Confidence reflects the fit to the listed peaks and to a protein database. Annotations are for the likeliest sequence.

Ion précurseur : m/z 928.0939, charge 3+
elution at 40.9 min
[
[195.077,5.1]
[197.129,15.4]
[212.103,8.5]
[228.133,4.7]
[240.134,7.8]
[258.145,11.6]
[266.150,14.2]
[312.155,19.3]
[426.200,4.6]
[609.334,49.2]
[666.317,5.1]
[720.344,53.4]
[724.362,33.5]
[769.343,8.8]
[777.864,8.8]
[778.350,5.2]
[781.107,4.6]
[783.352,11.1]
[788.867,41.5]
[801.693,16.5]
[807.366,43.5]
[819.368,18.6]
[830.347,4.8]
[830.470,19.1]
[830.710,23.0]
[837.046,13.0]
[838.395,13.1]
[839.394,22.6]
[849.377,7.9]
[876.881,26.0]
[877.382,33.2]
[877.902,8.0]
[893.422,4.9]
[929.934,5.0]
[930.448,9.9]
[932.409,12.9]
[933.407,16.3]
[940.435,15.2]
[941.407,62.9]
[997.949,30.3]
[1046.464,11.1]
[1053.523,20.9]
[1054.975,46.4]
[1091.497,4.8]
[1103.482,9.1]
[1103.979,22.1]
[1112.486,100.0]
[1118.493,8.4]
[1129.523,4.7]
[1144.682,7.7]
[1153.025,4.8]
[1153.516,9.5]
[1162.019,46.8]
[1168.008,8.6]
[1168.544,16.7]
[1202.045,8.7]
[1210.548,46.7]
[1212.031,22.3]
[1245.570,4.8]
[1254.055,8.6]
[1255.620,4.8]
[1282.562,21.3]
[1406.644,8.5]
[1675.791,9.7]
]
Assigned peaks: 609.334 (y5+) | 724.362 (y6+ +D) | 839.394 (y7+ +D) | 940.435 (y8+ +T) | 1053.523 (y9+ +L) | 1168.544 (y10+ +D) | 720.344 (y12++ +RD) | 777.864 (y13++ +D) | 258.145 (b3+ +LGS) | 1254.055 (b22++) | 769.343 (y13-NH3++) | 240.134 (b3-H2O+) | 666.317 (b7-NH3+) | 1210.548 (b11-H2O+) | 312.155 (internal-PVD) | 426.200 (internal-PVDN)
Best match: LGSPVDNLED(cam)MDRDDLTDDSVFTR
P(correct): 10%
Alternatives: LGSPVDNLE(cam)DMDRDDLTDDSVFTR (prob. 10%); LGSPVDNLEDM(cam)DRDDLTDDSVFTR (prob. 10%); anything else (prob. 70%)
These differ only in where the modification sits.

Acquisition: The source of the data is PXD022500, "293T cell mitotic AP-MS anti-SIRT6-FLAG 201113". The sample derives from Homo sapiens. The sample: strain: HEK293T; material: cells; treatment: paclitaxel (mitotic arrest); time: mitosis; medium: DMEM with 10% fetal bovine serum; extract: anti-FLAG immunoprecipitation, in-gel digest. Protease: trypsin. For these measurements the instrument was Q Exactive HF and fragmentation was done by HCD.